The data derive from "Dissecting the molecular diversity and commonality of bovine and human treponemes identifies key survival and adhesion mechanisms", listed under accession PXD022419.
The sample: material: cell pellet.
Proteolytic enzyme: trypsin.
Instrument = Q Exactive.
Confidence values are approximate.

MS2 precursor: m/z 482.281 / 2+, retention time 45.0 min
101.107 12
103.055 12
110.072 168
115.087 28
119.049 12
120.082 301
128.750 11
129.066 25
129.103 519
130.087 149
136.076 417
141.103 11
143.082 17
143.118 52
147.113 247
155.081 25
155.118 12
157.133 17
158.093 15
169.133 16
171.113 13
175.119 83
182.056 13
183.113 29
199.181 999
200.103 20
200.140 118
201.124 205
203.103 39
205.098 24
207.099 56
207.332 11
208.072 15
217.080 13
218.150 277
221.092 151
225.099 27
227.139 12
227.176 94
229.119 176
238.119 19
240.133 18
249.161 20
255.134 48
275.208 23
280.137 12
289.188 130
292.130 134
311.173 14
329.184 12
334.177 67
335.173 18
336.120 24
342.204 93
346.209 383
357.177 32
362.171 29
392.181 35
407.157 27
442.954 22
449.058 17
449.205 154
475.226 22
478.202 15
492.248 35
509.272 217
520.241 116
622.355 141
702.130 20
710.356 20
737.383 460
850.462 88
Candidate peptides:
#1 LLDGSIFAK (high)
Modified residues: none; Formula: C45H74N10O13; Calculated mass: 962.5437 Da; Backbone bonds with an ion: 5 of 8; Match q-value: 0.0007; From protein: CvpA (TPE_2586, S6A239); Order taken from the database: G4-F7
Fragment assignments: immonium K = 101.107, immonium F = 120.082, y1-H2O = 129.103, y1-NH3 = 130.087, y1 = 147.113, a2 = 199.181, y2-H2O = 200.140, y2-NH3 = 201.124, y2 = 218.150, b2 = 227.176, LD internal = 229.119, b3 = 342.204, y6 = 622.355, y7 = 737.383, y8 = 850.462